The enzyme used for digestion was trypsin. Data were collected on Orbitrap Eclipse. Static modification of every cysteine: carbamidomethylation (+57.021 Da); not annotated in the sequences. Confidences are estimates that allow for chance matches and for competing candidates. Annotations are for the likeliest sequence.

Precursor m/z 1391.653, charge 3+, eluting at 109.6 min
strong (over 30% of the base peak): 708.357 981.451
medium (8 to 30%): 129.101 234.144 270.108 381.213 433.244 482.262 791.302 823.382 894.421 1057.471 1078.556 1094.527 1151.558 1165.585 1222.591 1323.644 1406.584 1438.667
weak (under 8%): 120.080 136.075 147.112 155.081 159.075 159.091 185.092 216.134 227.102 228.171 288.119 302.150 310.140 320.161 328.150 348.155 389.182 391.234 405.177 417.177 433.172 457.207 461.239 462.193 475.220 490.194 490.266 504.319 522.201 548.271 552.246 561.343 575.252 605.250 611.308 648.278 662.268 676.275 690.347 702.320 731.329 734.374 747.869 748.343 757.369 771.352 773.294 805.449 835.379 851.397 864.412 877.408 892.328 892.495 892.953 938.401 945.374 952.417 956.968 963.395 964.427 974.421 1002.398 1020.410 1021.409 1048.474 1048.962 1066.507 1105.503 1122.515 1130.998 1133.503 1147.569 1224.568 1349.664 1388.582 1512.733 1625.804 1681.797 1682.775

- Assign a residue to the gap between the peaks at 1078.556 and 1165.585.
  Gap 87.029: serine (S), residue mass 87.032.

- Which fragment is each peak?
  147.112 is y1, 234.144 is y2, 381.213 is y3, 482.262 is y4, 611.308 is y5, 708.357 is y6, 823.382 is y7, 894.421 is y8, 981.451 is y9, 1094.527 is y10, 1151.558 is y11, 1222.591 is y12, 1323.644 is y13, 1438.667 is y14, 1057.471 is y20 2+, 1130.998 is y21 2+, 228.171 is b2, 391.234 is b3, 504.319 is b4, 561.343 is b5, 892.495 is b8, 1078.556 is b10, 1165.585 is b11, 1349.664 is b13, 1512.733 is b14, 1625.804 is b15, 956.968 is b18 2+, 129.101 is y1-H2O, 216.134 is y2-H2O, 690.347 is y6-H2O, 964.427 is y9-NH3, 1048.474 is y20-H2O 2+, 1048.962 is y20-NH3 2+, 1147.569 is b11-H2O, 747.869 is b14-H2O 2+, 155.081 is internal GP, 159.075 is internal TG, 185.092 is internal SP, 227.102 is internal PE, 270.108 is internal PGD, 288.119 is internal TGE, 302.150 is internal GPF, 310.140 is internal PET-H2O, 328.150 is internal PET, 348.155 is internal PSY, 389.182 is internal GPFS, 417.177 is internal FPGD, 433.172 is internal PGDY, 461.239 is internal PSYL, 475.220 is internal PETF, 490.194 is internal PGDYG, 522.201 is internal DYGW, 676.275 is internal PGDYGW, 120.080 is Imm-F, 136.075 is Imm-Y, 159.091 is Imm-W

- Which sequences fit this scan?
    VKYLGPFSGESPSYLTGEFPGDYGWDTAGLSADPETFSK, 99%

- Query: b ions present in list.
  b2, b3, b4, b5, b8, b10, b11, b13, b14, b15 and b18.

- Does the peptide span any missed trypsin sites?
  After K2; 1 in total.

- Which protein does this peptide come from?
  Chlorophyll a-b binding protein 8, chloroplastic (CAB8, P27490, Pisum sativum), residues 58 to 96; number of other genes with the same peptide: 1.

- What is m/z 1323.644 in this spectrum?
  At m/z 1323.644: y13, corresponding to the last 13 residues (TAGLSADPETFSK), charge 1+.